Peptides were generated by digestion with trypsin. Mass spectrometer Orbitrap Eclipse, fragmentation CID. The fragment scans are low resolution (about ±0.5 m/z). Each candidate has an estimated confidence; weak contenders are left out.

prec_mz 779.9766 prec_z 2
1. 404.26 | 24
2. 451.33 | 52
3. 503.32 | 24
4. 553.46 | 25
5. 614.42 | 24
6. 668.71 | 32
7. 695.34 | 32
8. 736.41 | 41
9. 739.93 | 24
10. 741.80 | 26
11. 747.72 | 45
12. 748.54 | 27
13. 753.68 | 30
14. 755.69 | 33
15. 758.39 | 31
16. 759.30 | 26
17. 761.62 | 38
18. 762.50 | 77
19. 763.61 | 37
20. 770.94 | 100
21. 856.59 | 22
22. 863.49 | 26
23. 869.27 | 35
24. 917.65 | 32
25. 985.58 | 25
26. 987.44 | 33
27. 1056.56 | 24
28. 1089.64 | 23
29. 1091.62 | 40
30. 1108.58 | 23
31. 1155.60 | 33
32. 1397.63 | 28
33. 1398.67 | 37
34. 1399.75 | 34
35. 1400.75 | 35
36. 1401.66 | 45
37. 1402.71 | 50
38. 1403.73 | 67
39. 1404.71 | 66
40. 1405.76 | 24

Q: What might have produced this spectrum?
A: [+304.2071]-VVASGLNYK[+304.2071]
Conf.: secure, 98%
Close rivals: n/a

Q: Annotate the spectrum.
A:
  404.26 b1
  451.33 y1
  503.32 b2
  614.42 y2
  770.94 parent-H2O^2
  985.58 y6
  1056.56 y7
  1108.58 b8
  1155.60 y8

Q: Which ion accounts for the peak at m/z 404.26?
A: The identity of the m/z 404.26 peak is b1: the first residue (V), charge 1+.

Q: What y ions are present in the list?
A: y1, y2, y6, y7 and y8.

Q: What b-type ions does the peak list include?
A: b1, b2 and b8.

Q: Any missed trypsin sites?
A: There are none.